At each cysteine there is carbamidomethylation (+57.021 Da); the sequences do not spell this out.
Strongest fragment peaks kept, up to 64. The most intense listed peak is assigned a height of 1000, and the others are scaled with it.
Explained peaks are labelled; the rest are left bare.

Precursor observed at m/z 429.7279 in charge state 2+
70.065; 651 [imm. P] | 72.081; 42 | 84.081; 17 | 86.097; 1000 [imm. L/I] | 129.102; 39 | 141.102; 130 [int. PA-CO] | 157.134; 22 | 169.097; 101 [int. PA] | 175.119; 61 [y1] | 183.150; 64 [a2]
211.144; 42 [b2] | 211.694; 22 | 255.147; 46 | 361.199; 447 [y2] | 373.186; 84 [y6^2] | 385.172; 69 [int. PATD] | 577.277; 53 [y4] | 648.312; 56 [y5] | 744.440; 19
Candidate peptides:
- LPATDWR (99%)
Mass error: +2.0 ppm
Cleavages seen: 5 of 6
Taxon: Toxoplasma gondii

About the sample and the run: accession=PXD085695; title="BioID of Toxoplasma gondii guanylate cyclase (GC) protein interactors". Taxonomy: Toxoplasma gondii RH. Experimental condition: strain: RH; material: tachyzoites (purified from human foreskin fibroblasts); treatment: biotin 160 µM; time: 18 h; medium: D10 medium on human foreskin fibroblasts; extract: streptavidin pull-down of biotinylated proteins, on-bead trypsin digest. Digestion protease: trypsin. The peptides were measured on Q Exactive.